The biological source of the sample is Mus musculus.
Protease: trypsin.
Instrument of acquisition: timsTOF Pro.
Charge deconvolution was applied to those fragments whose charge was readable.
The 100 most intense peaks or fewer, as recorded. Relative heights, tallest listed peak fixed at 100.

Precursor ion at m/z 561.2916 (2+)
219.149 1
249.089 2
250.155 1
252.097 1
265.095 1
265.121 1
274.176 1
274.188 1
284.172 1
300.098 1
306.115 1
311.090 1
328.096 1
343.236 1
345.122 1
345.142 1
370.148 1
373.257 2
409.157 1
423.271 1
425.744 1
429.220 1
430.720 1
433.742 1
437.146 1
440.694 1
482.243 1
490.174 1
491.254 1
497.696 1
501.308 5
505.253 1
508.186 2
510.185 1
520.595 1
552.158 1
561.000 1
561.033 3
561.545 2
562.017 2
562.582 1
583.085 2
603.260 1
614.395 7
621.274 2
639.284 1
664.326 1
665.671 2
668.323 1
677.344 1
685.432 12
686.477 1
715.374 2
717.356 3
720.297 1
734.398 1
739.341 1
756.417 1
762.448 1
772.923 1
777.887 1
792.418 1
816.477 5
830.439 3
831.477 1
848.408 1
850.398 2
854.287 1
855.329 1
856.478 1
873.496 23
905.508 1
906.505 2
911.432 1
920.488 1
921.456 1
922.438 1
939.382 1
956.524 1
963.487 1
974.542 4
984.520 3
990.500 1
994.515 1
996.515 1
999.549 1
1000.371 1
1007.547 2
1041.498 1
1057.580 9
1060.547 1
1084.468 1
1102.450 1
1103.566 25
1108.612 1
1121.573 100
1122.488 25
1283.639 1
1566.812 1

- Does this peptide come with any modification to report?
  Yes (oxidation on M1).

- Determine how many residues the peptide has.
  The peptide is 10 residues long.

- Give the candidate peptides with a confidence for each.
  M(+15.99)TGMALQVVR
P(correct): 99%

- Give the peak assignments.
  249.089 is b2; 274.188 is y2; 306.115 is b3; 373.257 is y3; 409.157 is a4; 437.146 is b4; 490.174 is b5-H2O; 501.308 is y4; 508.186 is b5; 603.260 is b6-H2O; 614.395 is y5; 621.274 is b6; 685.432 is y6; 816.477 is y7; 848.408 is b8; 856.478 is y8-NH3; 873.496 is y8; 956.524 is y9-H2O; 974.542 is y9; 1121.573 is precursor

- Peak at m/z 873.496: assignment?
  The peak at m/z 873.496 belongs to y8, i.e. the last 8 residues (GMALQVVR), charge 1+.

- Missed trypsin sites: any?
  The peptide contains none.

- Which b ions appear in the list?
  b2, b3, b4, b5, b6 and b8.

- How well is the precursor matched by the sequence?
  The m/z should be 561.2939 in theory, so the error is -4.1 ppm.